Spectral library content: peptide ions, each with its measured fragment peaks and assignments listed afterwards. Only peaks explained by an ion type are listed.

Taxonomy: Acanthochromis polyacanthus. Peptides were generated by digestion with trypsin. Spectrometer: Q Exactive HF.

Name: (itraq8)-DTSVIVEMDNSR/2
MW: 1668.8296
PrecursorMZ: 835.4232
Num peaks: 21
112.0870 10 imm. R-NH3
158.0918 10 y1-NH3
175.1187 37 y1
262.1505 14 y2
305.2099 13 intact tag
359.1668 11 y3-NH3
376.1933 83 y3
420.2364 100 b1
590.3058 9 b3-H2O
608.3126 18 b3
622.2592 23 y5
707.3847 33 b4
751.3008 13 y6
820.4693 24 b5
850.3699 20 y7
919.5300 12 b6
963.4590 21 y8
1048.5767 13 b7
1062.5315 11 y9
1149.5422 14 y10
1250.6021 43 y11
P(correct): 99%

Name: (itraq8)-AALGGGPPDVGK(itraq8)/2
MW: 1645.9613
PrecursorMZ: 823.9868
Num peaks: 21
305.2104 30 intact tag
310.1397 13 internal-PPD
348.2521 9 a1
376.2465 100 b1
419.2934 14 a2
447.2840 83 b2
451.3157 27 y1
508.3371 36 y2
532.3737 14 a3
560.3687 43 b3
607.4058 40 y3
617.3917 19 b4
674.4110 19 b5
731.4324 43 b6
819.4843 10 y5
916.5400 25 y6
973.5617 12 y7
1040.5664 29 b9
1087.6005 30 y9
1200.6888 14 y10
1271.7213 13 y11
P(correct): 99%

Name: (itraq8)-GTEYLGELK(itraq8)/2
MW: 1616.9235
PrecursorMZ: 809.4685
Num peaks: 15
305.2102 40 intact tag
362.2314 56 b1
445.2690 15 b2-H2O
451.3156 100 y1
463.2809 24 b2
564.4066 36 y2
592.3231 70 b3
727.3905 26 a4
750.4648 40 y4
755.3849 74 b4
863.5499 20 y5
868.4700 58 b5
925.4913 24 b6
1054.5338 57 b7
1167.6189 27 b8
P(correct): 99%